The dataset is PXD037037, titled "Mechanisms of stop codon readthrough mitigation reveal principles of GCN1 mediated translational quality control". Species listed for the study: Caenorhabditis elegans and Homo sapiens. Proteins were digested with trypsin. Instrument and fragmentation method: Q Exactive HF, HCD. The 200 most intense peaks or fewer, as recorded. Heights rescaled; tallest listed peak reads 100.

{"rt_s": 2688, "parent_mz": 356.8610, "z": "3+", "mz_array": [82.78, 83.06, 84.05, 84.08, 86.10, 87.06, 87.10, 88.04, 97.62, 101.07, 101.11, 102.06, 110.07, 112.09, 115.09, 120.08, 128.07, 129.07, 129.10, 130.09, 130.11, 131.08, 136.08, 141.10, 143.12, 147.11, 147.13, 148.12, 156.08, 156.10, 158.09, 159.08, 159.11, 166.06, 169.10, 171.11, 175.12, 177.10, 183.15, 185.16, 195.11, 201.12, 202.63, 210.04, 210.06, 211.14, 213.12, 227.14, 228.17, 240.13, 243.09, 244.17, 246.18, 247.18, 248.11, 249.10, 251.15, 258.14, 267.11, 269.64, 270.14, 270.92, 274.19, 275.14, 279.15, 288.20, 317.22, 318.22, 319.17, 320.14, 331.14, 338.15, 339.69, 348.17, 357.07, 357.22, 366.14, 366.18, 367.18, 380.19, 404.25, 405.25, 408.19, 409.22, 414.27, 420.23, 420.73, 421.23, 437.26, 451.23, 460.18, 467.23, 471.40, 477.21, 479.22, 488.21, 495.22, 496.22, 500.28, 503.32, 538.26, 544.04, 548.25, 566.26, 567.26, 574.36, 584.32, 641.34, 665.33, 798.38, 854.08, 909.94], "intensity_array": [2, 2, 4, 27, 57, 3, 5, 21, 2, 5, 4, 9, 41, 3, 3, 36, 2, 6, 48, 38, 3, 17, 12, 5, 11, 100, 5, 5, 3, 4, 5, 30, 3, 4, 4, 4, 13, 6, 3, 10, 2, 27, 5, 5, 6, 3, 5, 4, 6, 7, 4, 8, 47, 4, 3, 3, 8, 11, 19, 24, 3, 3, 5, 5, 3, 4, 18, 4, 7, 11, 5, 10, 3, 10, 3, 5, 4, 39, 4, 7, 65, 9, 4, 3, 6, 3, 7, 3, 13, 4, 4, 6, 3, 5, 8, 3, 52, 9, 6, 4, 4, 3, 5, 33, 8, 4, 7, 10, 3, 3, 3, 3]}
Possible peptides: {"DIHEAVSAVK": "very high, 99%"}
Error: +0.0 ppm
Matched intensity: 73%
Bond coverage: 8 of 9
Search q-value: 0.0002
Protein: Methylmalonyl-CoA epimerase, mitochondrial (mce-1, G5EEG4)
Location: 115-124
Taxon: Caenorhabditis elegans
Measured neutral mass: 1067.561 Da
Order taken from the database: D1-I2
Annotated peaks:
| m/z | ion |
|---|---|
| 147.11 | y1 |
| 246.18 | y2 |
| 317.22 | y3 |
| 159.11 | y3 2+ |
| 404.25 | y4 |
| 202.63 | y4 2+ |
| 503.32 | y5 |
| 574.36 | y6 |
| 420.73 | y8 2+ |
| 366.18 | b3 |
| 495.22 | b4 |
| 248.11 | b4 2+ |
| 566.26 | b5 |
| 665.33 | b6 |
| 129.10 | y1-H2O |
| 130.09 | y1-NH3 |
| 228.17 | y2-H2O |
| 348.17 | b3-H2O |
| 477.21 | b4-H2O |
| 548.25 | b5-H2O |
| 88.04 | a1 |
| 201.12 | a2 |
| 467.23 | a4 |
| 538.26 | a5 |
| 131.08 | int. SA-CO |
| 143.12 | int. AV-CO |
| 159.08 | int. SA |
| 171.11 | int. AV |
| 240.13 | int. AVS-H2O |
| 251.15 | int. IH |
| 258.14 | int. AVS |
| 267.11 | int. HE |
| 320.14 | int. HEA-H2O |
| 338.15 | int. HEA |
| 380.19 | int. IHE |
| 451.23 | int. IHEA |
| 84.05 | immonium E-H2O |
| 84.08 | immonium K-NH3 |
| 86.10 | immonium L/I |
| 101.11 | immonium K |
| 102.06 | immonium E |
| 110.07 | immonium H |
| 87.10 | immonium L/I isotope |
| 130.11 | y1-H2O isotope |
| 148.12 | y1 isotope |
| 247.18 | y2 isotope |
| 318.22 | y3 isotope |
| 367.18 | b3 isotope |
| 405.25 | y4 isotope |
| 421.23 | y8 2+ isotope |
| 496.22 | b4 isotope |
| 567.26 | b5 isotope |